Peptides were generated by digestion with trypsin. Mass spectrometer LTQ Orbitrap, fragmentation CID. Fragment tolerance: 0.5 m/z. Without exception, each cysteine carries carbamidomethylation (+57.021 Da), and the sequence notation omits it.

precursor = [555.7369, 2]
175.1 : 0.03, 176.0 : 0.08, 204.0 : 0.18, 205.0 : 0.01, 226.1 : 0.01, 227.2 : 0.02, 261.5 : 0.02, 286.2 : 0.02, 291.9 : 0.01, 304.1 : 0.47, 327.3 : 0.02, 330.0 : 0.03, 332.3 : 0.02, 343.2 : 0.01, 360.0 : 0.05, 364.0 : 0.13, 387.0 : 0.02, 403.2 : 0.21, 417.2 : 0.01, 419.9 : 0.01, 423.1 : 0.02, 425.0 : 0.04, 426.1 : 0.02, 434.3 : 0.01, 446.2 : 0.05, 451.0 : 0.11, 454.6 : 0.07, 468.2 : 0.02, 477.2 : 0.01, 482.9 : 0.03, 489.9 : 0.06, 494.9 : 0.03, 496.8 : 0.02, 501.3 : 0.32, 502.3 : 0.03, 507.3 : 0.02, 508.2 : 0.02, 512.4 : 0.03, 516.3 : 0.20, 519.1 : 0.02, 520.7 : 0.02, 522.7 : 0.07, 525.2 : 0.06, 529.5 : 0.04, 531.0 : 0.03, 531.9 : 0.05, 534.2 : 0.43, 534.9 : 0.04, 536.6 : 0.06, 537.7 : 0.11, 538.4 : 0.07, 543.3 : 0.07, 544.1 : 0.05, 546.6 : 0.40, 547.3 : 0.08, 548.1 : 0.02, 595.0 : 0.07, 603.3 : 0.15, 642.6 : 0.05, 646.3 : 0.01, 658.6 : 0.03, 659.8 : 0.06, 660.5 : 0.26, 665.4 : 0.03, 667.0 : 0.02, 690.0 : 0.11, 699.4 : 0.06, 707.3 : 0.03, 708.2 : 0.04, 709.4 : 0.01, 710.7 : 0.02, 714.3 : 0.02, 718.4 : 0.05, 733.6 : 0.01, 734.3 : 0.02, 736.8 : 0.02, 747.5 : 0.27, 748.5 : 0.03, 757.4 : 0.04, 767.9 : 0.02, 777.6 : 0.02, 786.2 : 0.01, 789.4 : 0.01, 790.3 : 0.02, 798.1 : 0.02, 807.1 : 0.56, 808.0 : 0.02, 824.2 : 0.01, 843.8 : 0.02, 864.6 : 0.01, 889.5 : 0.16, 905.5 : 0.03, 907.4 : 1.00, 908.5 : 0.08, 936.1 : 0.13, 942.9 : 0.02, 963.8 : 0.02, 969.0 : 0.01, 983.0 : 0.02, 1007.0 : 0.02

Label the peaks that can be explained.
mz,ion
175.1,y1 +R
304.1,y2 +E
403.2,y3 +V
516.3,y4 +L
603.3,y5 +S
660.5,y6 +G
747.5,y7 +S
907.4,y8 +C
204.0,b1 +(+43.01)-C
364.0,b2 +C
451.0,b3 +S
508.2,b4 +G
595.0,b5 +S
708.2,b6 +L
807.1,b7 +V
936.1,b8 +E
286.2,y2-H2O
889.5,y8-H2O
690.0,b6-H2O
176.0,a1
423.1,a3
546.6,precursor-H2O²⁺
709.4,b6 M+1
748.5,y7 M+1
808.0,b7 M+1
908.5,y8 M+1

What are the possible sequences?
{"(+43.01)-CCSGSLVER": 0.90}

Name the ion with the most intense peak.
You are looking at y8 at m/z 907.4, which corresponds to the last 8 residues (CSGSLVER), charge 1+.

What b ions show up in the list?
b1, b2, b3, b4, b5, b6, b7 and b8.

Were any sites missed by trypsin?
Zero.